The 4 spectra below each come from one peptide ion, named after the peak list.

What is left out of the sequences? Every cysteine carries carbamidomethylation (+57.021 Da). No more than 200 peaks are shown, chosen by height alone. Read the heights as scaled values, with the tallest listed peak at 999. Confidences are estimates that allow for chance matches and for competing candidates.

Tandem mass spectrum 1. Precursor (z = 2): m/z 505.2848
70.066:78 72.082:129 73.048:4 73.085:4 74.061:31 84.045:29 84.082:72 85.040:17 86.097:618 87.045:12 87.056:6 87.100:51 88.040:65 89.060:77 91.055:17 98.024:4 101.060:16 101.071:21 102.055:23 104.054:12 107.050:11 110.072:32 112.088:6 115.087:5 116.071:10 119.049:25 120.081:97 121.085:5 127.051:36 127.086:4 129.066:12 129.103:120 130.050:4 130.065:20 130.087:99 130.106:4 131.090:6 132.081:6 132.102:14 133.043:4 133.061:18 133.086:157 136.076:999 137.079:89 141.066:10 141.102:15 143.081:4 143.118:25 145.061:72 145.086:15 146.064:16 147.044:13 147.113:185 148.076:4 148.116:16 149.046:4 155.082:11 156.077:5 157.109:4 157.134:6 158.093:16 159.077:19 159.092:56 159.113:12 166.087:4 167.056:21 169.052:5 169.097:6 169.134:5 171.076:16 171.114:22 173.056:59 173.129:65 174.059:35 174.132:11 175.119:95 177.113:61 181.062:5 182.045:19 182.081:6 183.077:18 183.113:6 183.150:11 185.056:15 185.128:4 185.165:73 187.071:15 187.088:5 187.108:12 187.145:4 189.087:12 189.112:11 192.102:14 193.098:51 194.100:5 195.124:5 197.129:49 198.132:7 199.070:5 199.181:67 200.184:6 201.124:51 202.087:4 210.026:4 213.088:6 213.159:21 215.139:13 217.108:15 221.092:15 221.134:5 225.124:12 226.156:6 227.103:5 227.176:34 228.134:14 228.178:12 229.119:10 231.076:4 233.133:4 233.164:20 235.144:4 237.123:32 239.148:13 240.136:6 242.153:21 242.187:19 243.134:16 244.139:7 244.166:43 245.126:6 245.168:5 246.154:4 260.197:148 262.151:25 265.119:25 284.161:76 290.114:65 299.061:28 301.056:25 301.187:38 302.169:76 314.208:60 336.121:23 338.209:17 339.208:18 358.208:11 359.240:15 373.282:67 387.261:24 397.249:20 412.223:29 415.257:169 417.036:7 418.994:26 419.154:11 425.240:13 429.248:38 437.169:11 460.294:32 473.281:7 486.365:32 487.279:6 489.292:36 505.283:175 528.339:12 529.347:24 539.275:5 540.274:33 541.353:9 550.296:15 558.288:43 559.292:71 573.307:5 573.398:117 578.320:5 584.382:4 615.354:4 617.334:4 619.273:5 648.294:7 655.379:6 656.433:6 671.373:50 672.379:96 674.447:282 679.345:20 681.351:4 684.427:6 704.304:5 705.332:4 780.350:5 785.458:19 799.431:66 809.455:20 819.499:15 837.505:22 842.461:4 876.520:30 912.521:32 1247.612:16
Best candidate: DGYTSLLIK
Match probability: 0.90
Close rivals: none in contention
Monoisotopic mass: 1008.5492 Da | Source protein: 5'-nucleotidase (SMACR_07294, A0A8S8ZNS7) | Organism: Sordaria macrospora | Stretches of unproven order: D1-G2
Labelled peaks: [(147.11, "y1"), (260.20, "y2"), (373.28, "y3"), (486.37, "y4"), (573.40, "y5"), (674.45, "y6"), (837.51, "y7"), (173.06, "b2"), (336.12, "b3"), (437.17, "b4"), (129.10, "y1-H2O"), (130.09, "y1-NH3"), (242.19, "y2-H2O"), (656.43, "y6-H2O"), (819.50, "y7-H2O"), (876.52, "y8-H2O"), (419.15, "b4-H2O"), (619.27, "b6-H2O"), (88.04, "a1"), (145.06, "a2"), (505.28, "precursor^2"), (171.08, "int TS-H2O"), (173.13, "int SL-CO"), (183.11, "int SL-H2O"), (189.09, "int TS"), (193.10, "int GY-CO"), (199.18, "int LL-CO"), (201.12, "int SL"), (221.09, "int GY"), (227.18, "int LL"), (237.12, "int YT-CO"), (265.12, "int YT"), (314.21, "int SLL"), (415.26, "int TSLL"), (74.06, "imm(T)"), (84.08, "imm(K-NH3)"), (86.10, "imm(L/I)"), (136.08, "imm(Y)"), (87.10, "imm(L/I) iso1"), (131.09, "y1-NH3 iso1"), (137.08, "imm(Y) iso1"), (146.06, "a2 iso1"), (148.12, "y1 iso1"), (174.13, "int SL-CO iso1"), (194.10, "int GY-CO iso1"), (200.18, "int LL-CO iso1"), (228.18, "int LL iso1")]

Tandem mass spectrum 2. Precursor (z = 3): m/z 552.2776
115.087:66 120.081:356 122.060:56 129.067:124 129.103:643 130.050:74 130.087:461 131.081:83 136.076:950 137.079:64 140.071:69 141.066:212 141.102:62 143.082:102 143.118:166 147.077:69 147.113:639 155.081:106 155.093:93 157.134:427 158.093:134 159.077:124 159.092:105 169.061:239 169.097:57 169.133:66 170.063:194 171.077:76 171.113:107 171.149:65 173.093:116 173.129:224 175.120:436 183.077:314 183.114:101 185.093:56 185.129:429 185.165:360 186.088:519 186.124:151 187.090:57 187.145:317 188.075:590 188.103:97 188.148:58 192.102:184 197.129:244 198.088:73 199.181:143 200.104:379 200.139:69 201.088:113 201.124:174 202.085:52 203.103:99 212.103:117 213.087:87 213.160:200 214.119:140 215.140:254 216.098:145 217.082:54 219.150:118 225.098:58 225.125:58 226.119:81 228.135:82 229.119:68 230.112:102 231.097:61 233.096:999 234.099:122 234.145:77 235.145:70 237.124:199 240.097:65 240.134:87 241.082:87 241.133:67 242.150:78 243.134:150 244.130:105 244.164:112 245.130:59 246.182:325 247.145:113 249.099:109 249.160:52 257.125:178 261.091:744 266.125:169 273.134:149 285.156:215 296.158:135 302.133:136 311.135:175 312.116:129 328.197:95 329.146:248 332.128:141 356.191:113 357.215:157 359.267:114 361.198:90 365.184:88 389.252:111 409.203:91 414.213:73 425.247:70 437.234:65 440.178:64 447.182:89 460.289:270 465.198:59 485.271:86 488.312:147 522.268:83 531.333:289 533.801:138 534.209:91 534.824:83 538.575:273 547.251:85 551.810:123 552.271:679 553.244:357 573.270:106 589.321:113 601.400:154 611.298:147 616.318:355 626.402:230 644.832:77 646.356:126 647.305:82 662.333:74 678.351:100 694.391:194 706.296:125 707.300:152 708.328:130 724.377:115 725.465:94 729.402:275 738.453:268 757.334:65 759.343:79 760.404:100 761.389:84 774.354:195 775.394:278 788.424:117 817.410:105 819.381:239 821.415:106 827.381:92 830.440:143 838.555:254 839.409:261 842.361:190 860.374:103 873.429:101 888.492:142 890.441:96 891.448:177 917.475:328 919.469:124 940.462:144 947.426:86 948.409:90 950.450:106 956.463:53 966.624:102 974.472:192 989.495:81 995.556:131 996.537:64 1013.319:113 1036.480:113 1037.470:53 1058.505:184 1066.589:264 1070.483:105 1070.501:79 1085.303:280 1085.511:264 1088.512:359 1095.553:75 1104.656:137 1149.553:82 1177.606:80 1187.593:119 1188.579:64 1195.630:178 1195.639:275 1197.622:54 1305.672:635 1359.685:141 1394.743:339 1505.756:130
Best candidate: MEAQEAEQHLEIVK
Match probability: 0.99
Close rivals: none in contention
Monoisotopic mass: 1653.8032 Da | Source protein: CAP-Gly domain-containing protein (SMACR_07211, A0A8S8ZTB6) | Organism: Sordaria macrospora | Stretches of unproven order: M1-E2, E7-Q8
Labelled peaks: [(147.11, "y1"), (246.18, "y2"), (359.27, "y3"), (488.31, "y4"), (601.40, "y5"), (738.45, "y6"), (995.56, "y8"), (1066.59, "y9"), (533.80, "y9^2"), (1195.63, "y10"), (1394.74, "y12"), (261.09, "b2"), (332.13, "b3"), (129.10, "y1-H2O"), (130.09, "y1-NH3"), (425.25, "y7-NH3^2"), (589.32, "y10-H2O^2"), (1305.67, "y11-H2O"), (1505.76, "y13-H2O"), (233.10, "a2"), (311.14, "int EAQ-H2O"), (329.15, "int EAQ"), (234.10, "a2 iso1")]

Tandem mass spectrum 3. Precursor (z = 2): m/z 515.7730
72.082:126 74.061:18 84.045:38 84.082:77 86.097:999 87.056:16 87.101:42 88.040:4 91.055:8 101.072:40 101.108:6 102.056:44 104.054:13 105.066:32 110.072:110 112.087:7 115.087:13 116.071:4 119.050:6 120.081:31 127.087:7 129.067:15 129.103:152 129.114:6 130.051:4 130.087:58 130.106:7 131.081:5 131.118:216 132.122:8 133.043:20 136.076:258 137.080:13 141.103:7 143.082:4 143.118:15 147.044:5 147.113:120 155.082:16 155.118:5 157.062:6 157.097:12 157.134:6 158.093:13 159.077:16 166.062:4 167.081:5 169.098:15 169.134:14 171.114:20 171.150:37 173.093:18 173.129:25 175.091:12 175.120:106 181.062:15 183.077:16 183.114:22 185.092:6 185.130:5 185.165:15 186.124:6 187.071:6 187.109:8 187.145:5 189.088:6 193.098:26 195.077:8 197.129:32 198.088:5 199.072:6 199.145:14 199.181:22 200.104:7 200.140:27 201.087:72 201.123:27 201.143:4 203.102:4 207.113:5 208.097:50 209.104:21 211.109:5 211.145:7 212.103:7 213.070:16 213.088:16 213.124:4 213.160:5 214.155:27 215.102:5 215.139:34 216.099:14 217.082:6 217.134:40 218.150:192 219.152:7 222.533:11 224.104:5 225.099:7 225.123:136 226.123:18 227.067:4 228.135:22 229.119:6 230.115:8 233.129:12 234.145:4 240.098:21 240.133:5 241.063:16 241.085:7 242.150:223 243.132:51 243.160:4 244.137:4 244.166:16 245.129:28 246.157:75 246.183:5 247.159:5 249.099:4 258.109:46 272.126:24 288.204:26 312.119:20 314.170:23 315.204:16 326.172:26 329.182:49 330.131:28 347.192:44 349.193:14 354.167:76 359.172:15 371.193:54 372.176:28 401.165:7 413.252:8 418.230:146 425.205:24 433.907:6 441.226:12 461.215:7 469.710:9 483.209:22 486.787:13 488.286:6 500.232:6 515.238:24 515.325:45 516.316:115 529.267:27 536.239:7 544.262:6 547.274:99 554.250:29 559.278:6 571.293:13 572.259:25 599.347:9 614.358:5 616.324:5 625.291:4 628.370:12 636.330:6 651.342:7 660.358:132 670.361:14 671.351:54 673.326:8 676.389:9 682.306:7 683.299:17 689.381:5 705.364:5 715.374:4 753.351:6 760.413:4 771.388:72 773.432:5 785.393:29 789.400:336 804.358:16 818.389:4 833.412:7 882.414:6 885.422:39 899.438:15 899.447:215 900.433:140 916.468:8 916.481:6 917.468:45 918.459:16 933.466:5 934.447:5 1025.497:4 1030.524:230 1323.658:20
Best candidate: IQELEAEAK
Match probability: 0.99
Close rivals: none in contention
Monoisotopic mass: 1029.5342 Da | Source protein: Uncharacterized protein (SMACR_03465, A0A8S8ZXP4) | Organism: Sordaria macrospora | Stretches of unproven order: none
Labelled peaks: [(147.11, "y1"), (218.15, "y2"), (347.19, "y3"), (418.23, "y4"), (547.27, "y5"), (660.36, "y6"), (789.40, "y7"), (917.47, "y8"), (242.15, "b2"), (371.19, "b3"), (129.10, "y1-H2O"), (130.09, "y1-NH3"), (200.14, "y2-H2O"), (201.12, "y2-NH3"), (329.18, "y3-H2O"), (529.27, "y5-H2O"), (771.39, "y7-H2O"), (899.45, "y8-H2O"), (900.43, "y8-NH3"), (225.12, "b2-NH3"), (354.17, "b3-NH3"), (214.16, "a2"), (173.09, "int EA-CO"), (183.08, "int EA-H2O"), (201.09, "int EA"), (215.14, "int EL-CO"), (230.12, "int QE-CO"), (240.10, "int QE-H2O"), (243.13, "int EL"), (258.11, "int QE"), (272.13, "int AEA"), (312.12, "int EAE-H2O"), (314.17, "int LEA"), (330.13, "int EAE"), (372.18, "int ELE"), (401.17, "int EAEA"), (84.05, "imm(E-H2O)"), (84.08, "imm(K-NH3)"), (86.10, "imm(L/I)"), (101.07, "imm(Q)"), (101.11, "imm(K)"), (102.06, "imm(E)"), (87.10, "imm(L/I) iso1"), (201.14, "y2-H2O iso1"), (219.15, "y2 iso1"), (244.14, "int EL iso1")]

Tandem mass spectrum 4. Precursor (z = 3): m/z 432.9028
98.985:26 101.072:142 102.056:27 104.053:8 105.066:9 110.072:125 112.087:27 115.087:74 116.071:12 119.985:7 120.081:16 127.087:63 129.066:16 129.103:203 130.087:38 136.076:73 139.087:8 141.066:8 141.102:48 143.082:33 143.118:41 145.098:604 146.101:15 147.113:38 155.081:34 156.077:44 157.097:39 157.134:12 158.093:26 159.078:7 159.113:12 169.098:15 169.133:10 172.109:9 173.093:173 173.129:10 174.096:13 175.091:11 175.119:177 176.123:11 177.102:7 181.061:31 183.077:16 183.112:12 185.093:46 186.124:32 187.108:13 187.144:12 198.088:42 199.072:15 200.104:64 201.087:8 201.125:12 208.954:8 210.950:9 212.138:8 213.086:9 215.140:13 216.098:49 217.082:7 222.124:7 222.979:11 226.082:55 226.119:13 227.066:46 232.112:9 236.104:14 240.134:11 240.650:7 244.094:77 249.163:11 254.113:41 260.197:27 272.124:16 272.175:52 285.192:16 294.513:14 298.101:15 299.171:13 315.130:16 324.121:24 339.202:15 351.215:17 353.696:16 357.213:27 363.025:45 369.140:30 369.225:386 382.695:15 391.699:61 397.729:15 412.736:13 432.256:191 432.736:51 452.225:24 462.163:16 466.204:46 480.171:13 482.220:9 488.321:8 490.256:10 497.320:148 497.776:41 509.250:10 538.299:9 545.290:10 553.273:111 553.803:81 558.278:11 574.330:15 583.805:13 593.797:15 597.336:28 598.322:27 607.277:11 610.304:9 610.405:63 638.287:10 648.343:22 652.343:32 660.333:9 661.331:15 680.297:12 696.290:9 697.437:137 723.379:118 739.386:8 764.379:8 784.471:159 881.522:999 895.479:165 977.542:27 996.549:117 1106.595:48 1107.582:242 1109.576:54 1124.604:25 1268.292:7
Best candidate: TAQDPSSIKPPR
Match probability: 0.99
Close rivals: none in contention
Monoisotopic mass: 1295.6834 Da | Source protein: Uncharacterized protein (SMACR_04661, A0A8S8ZUF6) | Organism: Sordaria macrospora | Stretches of unproven order: none
Labelled peaks: [(175.12, "y1"), (272.18, "y2"), (369.23, "y3"), (497.32, "y4"), (249.16, "y4^2"), (610.41, "y5"), (697.44, "y6"), (784.47, "y7"), (881.52, "y8"), (996.55, "y9"), (1124.60, "y10"), (598.32, "y11^2"), (173.09, "b2"), (158.09, "y1-NH3"), (351.22, "y3-H2O"), (240.65, "y4-NH3^2"), (1106.60, "y10-H2O"), (1107.58, "y10-NH3"), (553.80, "y10-H2O^2"), (155.08, "b2-H2O"), (145.10, "a2"), (157.10, "int PS-CO"), (172.11, "int AQ-CO"), (173.13, "int SI-CO"), (183.11, "int SI-H2O"), (185.09, "int PS"), (200.10, "int AQ"), (201.13, "int SI"), (213.09, "int DP"), (216.10, "int QD-CO"), (244.09, "int QD"), (254.11, "int PSS-H2O"), (272.12, "int PSS"), (315.13, "int AQD"), (101.07, "imm(Q)"), (112.09, "imm(R-NH3)"), (146.10, "a2 iso1"), (174.10, "b2 iso1"), (176.12, "y1 iso1")]

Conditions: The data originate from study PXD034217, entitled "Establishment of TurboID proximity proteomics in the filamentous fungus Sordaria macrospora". Sample origin: Sordaria macrospora. For digestion, trypsin was used. Tandem mass spectra were obtained on Q Exactive HF. The software merged each recognised isotope cluster into one peak at charge 1.